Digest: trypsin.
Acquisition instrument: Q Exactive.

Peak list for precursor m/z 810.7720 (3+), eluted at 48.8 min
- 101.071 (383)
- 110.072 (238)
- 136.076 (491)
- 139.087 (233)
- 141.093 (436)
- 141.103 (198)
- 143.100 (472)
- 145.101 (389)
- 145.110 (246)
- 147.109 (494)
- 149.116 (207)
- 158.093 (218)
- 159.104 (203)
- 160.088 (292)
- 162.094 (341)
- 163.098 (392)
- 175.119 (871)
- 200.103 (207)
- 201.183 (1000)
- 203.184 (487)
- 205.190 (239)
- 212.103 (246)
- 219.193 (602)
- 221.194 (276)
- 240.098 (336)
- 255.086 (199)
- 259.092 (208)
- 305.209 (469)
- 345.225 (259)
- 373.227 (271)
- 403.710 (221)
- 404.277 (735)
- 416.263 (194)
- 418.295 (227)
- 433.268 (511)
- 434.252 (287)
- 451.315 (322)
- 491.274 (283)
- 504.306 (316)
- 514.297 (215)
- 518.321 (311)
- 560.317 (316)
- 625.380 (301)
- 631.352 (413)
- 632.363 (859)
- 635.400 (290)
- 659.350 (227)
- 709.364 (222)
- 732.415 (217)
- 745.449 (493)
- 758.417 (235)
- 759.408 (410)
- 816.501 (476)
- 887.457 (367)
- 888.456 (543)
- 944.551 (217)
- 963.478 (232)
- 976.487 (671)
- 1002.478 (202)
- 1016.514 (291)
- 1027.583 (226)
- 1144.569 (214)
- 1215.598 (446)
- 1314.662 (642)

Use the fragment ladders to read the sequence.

Precursor m/z = 810.7720, charge = 3+, neutral mass = 2429.294 Da.

The y series is read from the C-terminus and starts from water plus a proton (19.018):
y1 175.119: +156.101 = R
y3 345.225: +170.106 = tentatively A + V, or G + L/I, order unknown
y5 560.317: +215.092 = tentatively N + T, or Q + S, order unknown
y6 631.352: +71.035 = A
y7 759.408: +128.056 = Q
y8 888.456: +129.048 = E
y9 1016.514: +128.058 = Q
y10 1144.569: +128.055 = Q
Spacing between the final y ion and MH+: 1285.73 = unidentified residues

With a proton (1.007) as the starting point, the b ladder from the N-terminus reads:
b1 433.268: +432.261 = Q with the terminal +304.21
b2 504.306: +71.038 = A
b3 632.363: +128.057 = Q
b4 745.449: +113.086 = L/I
b5 816.501: +71.052 = A
b6 944.551: +128.050 = Q

Between the cleavages of b 944.551 and y 1144.569, by the precursor mass: 342.19 = tentatively R + W, order unknown

Result: [iTRAQ8plex]-QAQLAQ[342.19 Da]QQEQA[215.092 Da][170.106 Da]R, incomplete where a mass is shown. Leu and Ile weigh the same, so both are written L.

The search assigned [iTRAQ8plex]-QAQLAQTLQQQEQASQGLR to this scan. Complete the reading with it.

TLQ accounts for the 342.19 gap (calc. 342.190).
SQ accounts for the 215.092 gap (calc. 215.091).
GL accounts for the 170.106 gap (calc. 170.106).
Total: 2429.293 Da calculated, 2429.294 Da from the precursor.

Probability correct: 99%
Interpreted peaks:
m/z 175.119: y(1)
m/z 632.363: b(3)
m/z 888.456: y(8)
m/z 433.268: b(1)
m/z 745.449: b(4)
m/z 816.501: b(5)
m/z 631.352: y(6)
m/z 759.408: y(7)
m/z 101.071: Imm-Q
m/z 504.306: b(2)
m/z 560.317: y(5)
m/z 1016.514: y(9)
m/z 345.225: y(3)
m/z 1027.583: b(7)-H2O
m/z 158.093: y(1)-NH3
m/z 944.551: b(6)
m/z 1144.569: y(10)
Likely also present: [iTRAQ8plex]-VNVDEVGGEALGR/2 at m/z 809.94, with y(4) 416.263, b(2) 518.321, y(7) 659.350, b(4) 732.415, y(8) 758.417, y(9) 887.457, y(10) 1002.478, y(12) 1215.598